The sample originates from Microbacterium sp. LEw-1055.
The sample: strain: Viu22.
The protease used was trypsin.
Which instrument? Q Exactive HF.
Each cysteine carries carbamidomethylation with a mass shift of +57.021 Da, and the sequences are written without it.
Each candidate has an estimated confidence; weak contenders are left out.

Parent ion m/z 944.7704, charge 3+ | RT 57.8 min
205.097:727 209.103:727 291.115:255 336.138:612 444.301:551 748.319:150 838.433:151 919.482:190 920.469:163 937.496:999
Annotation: y3 = 444.301 | y8 = 937.496 | b2 = 205.097 | b3 = 336.138 | y8-H2O = 919.482 | y8-NH3 = 920.469 | internal AH = 209.103
Putative peptide: GFMMTAHAYTADQNLQDGPHSDLRR
Probability: 60%
Lower-ranked matches: none
Measured neutral mass: 2831.289 Da